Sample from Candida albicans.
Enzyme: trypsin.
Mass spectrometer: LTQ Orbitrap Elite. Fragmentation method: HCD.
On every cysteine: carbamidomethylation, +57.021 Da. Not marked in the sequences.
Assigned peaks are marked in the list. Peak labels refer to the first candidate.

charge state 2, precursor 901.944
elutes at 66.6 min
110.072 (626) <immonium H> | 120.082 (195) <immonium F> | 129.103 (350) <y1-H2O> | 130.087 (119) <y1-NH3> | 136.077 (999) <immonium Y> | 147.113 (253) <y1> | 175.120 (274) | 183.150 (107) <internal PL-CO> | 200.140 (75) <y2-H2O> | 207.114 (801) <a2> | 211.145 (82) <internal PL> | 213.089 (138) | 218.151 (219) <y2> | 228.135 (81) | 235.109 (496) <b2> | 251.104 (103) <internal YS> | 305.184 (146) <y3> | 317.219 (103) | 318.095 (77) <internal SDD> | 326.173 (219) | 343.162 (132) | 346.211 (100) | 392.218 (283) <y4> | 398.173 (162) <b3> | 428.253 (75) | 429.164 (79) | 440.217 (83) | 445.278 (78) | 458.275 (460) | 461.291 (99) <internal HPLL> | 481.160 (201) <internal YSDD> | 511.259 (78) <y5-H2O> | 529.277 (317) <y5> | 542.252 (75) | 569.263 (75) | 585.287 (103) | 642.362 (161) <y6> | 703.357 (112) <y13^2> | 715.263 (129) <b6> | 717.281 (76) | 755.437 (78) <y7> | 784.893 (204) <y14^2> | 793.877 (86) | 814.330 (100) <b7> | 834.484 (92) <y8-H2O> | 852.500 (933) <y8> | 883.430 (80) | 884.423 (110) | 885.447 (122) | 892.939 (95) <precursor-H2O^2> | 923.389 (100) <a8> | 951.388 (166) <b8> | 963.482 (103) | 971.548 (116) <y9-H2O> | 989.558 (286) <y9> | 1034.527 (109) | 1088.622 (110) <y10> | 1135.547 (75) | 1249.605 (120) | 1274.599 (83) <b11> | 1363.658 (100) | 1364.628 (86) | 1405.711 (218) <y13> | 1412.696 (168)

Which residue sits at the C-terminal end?
Lysine, K.

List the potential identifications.
SFYSDDVHPLLHSSAK
Posterior probability: 0.99
Other contenders: nothing close

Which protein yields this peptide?
Protein arginine methyltransferase NDUFAF7 (CAALFM_C109570WA, Q5APE5), residues 381 to 396.

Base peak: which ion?
That's immonium Y at m/z 136.077, in other words the immonium ion of tyrosine.

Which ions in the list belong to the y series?
y1, y2, y3, y4, y5, y6, y7, y8, y9, y10, y13 and y14.

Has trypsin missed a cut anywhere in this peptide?
The peptide contains none.